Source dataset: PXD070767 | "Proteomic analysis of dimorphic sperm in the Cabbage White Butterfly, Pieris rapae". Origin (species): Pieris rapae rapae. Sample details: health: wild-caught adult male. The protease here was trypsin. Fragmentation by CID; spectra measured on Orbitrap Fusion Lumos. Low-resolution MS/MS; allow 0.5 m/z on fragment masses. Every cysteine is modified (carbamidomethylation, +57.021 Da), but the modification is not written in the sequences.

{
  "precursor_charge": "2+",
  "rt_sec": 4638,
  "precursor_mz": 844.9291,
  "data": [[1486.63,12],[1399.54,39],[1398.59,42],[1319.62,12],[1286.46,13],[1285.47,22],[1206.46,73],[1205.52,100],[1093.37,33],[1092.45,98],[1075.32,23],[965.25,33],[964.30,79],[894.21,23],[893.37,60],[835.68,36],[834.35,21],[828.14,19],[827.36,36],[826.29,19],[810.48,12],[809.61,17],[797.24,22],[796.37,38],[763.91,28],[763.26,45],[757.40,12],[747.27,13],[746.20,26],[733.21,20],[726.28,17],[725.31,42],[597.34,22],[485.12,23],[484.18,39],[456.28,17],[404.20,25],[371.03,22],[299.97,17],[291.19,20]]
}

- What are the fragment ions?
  {"y3": 291.19, "b3": 299.97, "b4": 371.03, "y4": 404.20, "a5": 456.28, "b5": 484.18, "b6": 597.34, "b7": 725.31, "b7 13C": 726.28, "y7": 733.21, "b8": 796.37, "b8 13C": 797.24, "p-H2O 2+": 835.68, "y8": 893.37, "y8 13C": 894.21, "y9": 964.30, "y9 13C": 965.25, "y10-NH3": 1075.32, "y10": 1092.45, "y10 13C": 1093.37, "y11": 1205.52, "y11 13C": 1206.46, "b12": 1285.47, "b12 13C": 1286.46, "b13": 1398.59, "b13 13C": 1399.54, "y14-H2O": 1486.63}

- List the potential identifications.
  LADAIIQACDDVISGK (prob. 0.99)

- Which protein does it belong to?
  fumarate hydratase (PIBRA_LOCUS1845, A0A9P0X3Y1, Pieris brassicae), residues 104 to 119.